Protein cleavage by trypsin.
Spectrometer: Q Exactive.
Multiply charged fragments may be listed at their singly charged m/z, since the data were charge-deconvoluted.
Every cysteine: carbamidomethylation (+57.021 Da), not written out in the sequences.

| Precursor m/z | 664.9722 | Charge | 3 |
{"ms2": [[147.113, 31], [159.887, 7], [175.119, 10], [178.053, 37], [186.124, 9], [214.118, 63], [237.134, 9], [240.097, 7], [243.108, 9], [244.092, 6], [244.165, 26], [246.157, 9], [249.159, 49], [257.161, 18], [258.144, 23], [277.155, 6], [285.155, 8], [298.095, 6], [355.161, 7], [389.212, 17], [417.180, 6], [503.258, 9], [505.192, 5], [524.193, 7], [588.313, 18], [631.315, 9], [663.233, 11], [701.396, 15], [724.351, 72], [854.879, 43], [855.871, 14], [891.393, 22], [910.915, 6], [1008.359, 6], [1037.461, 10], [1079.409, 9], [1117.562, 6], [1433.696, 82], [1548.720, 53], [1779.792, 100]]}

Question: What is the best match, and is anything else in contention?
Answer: GGVACDCRPGFDLAQNQK
How sure: near certain, 99%

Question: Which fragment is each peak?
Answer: 147.113 [y1] | 389.212 [y3] | 588.313 [y5] | 701.396 [y6] | 1117.562 [y10] | 1433.696 [y12] | 1548.720 [y13] | 854.879 [y14^2+] | 1779.792 [y15] | 214.118 [b3] | 285.155 [b4] | 257.161 [y2-18] | 258.144 [y2-17] | 186.124 [a3] | 243.108 [int QN] | 417.180 [int PGFD]